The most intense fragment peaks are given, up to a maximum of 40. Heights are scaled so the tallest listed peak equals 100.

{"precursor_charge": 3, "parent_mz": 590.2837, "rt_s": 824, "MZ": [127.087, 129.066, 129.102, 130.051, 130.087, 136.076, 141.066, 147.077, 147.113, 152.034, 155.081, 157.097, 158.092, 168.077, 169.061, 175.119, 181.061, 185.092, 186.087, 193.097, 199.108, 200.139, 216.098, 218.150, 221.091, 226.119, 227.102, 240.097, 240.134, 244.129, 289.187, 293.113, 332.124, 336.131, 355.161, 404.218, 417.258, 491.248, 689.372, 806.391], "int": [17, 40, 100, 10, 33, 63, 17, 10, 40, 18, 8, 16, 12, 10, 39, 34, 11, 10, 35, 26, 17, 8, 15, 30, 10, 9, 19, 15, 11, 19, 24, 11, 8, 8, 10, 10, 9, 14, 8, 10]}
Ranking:
1) GQQGYEATKDTVSN(+0.98)AAK (very likely)
Calculated mass: 1767.8275 Da; Matched intensity: 52%; Bonds covered: 7 of 16; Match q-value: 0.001
Assignments:
| m/z | ion |
|---|---|
| 129.102 | y1-H2O |
| 136.076 | immonium Y |
| 147.113 | y1 |
| 169.061 | b2-NH3 |
| 186.087 | b2 |
| 130.087 | y1-NH3 |
| 218.150 | y2 |
| 289.187 | y3 |
| 491.248 | y5 |
| 158.092 | a2 |
| 168.077 | b2-H2O |
| 806.391 | y8 |
| 404.218 | y4 |
| 200.139 | y2-H2O |

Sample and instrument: The proteins underwent trypsin digestion. Fragmentation = HCD.